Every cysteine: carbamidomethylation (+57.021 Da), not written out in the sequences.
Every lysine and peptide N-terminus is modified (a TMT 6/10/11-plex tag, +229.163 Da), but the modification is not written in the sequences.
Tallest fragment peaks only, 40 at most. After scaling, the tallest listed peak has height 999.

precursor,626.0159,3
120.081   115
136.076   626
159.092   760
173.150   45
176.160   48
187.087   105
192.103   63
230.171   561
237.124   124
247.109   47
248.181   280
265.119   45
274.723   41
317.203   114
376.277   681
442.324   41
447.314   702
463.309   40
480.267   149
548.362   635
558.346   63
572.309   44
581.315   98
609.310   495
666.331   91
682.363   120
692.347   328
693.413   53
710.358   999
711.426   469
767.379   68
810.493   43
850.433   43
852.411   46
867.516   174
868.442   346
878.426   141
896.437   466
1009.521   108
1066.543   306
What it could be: {"SYETWIGVYTAK": 0.99}
Mods: only the fixed ones
Formula: C83[13C]8H136N16[15N]2O24
Theoretical neutral mass: 1875.0184 Da
Share of listed intensity explained: 88%
Bonds covered: 11 of 11
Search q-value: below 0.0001
Protein's organism: Mus musculus
Assigned peaks:
| m/z | ion |
|---|---|
| 136.076 | imm. Y |
| 159.092 | imm. W |
| 230.171 | whole tag |
| 237.124 | int(YT-CO) |
| 247.109 | int(YT-H2O) |
| 265.119 | int(YT) |
| 317.203 | b1 |
| 376.277 | y1 |
| 447.314 | y2 |
| 480.267 | b2 |
| 548.362 | y3 |
| 581.315 | a3 |
| 609.310 | b3 |
| 682.363 | a4 |
| 692.347 | b4-H2O |
| 693.413 | y4-H2O |
| 710.358 | b4 |
| 711.426 | y4 |
| 810.493 | y5 |
| 867.516 | y6 |
| 868.442 | a5 |
| 878.426 | b5-H2O |
| 896.437 | b5 |
| 1009.521 | b6 |
| 1066.543 | b7 |

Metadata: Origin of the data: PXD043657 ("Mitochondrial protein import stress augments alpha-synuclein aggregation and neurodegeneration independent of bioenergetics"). The sample originates from Mus musculus. Conditions of this sample: material: spinal cord, Triton X-100 insoluble fraction; extract: 0.5% Triton X-100 insoluble fraction. For digestion, trypsin was used. Mass spectrometer: Orbitrap Fusion Lumos.